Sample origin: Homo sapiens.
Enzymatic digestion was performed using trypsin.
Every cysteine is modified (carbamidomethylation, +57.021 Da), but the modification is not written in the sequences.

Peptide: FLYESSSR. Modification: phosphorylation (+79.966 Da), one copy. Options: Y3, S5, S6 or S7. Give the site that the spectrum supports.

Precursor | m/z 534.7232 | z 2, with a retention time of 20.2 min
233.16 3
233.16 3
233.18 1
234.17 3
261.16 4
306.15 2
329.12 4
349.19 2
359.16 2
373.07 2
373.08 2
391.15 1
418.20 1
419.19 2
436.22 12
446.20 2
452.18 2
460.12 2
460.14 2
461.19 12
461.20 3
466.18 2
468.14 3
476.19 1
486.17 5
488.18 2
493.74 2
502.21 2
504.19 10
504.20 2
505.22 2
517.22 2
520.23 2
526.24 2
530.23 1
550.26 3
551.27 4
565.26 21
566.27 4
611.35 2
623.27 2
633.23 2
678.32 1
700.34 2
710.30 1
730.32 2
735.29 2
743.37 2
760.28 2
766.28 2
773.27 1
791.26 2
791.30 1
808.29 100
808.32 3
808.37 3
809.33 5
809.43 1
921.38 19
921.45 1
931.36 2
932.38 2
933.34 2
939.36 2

y4 at 436.22, b3 at 504.19 and y5 at 565.26 can be matched with the modification on Y3, but not with it on S5. Putting the modification on Y3 matches y4 at 436.22, b3 at 504.19 and y5 at 565.26; putting it on S6 does not. What is seen for y4 at 436.22, b3 at 504.19 and y5 at 565.26 fits Y3 and does not fit S7. It sits on Y3: FLY(ph)ESSSR.

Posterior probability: 99%
Matched peaks: {"y6": 808.29, "y5": 565.26, "y7": 921.38, "y4": 436.22, "y7^2": 461.19, "b3": 504.19, "internal LY(ph)E": 486.17, "b2": 261.16, "a2": 233.16, "b4": 633.23, "y4-NH3": 419.19, "y7-H2O^2": 452.18, "y3": 349.19, "y6-NH3": 791.26, "a3": 476.19, "y4-H2O": 418.20, "internal ESSS": 391.15}